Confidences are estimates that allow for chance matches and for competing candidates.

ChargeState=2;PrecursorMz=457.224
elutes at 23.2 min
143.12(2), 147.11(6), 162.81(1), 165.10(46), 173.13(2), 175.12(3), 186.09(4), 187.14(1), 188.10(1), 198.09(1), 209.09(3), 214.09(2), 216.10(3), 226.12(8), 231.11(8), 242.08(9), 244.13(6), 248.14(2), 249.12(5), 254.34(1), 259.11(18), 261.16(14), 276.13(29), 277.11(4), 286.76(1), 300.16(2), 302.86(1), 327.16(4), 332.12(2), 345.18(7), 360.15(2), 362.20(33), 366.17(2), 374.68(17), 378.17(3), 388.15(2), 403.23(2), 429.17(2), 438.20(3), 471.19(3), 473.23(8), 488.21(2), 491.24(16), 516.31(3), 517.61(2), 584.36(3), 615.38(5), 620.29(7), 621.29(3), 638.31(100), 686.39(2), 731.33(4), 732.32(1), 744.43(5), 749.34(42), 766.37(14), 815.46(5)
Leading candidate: FQFETNK
Confidence: firm, 99%
Close rivals: -
PTMs: none
Chemical formula: C42H60N10O13
Calculated mass: 912.4341 Da
Intensity explained: 67%
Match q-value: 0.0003
Assigned peaks: {"147.11": "y1", "188.10": "internal-TN-28", "198.09": "internal-TN-18", "216.10": "internal-TN", "244.13": "y2-17", "248.14": "a2", "259.11": "b2-17", "261.16": "y2", "276.13": "b2", "345.18": "y3-17", "360.15": "internal-FET-18", "362.20": "y3", "374.68": "y6-18(2+)", "378.17": "internal-FET", "473.23": "y4-18", "491.24": "y4", "621.29": "y5-17", "638.31": "y5", "749.34": "y6-17", "766.37": "y6"}

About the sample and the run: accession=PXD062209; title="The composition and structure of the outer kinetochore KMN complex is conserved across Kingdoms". Origin (species): Arabidopsis thaliana. Experimental condition: material: cell suspension culture; extract: GSrhino affinity purification, on-bead digest. Proteins were digested with trypsin. For these measurements the instrument was Q Exactive.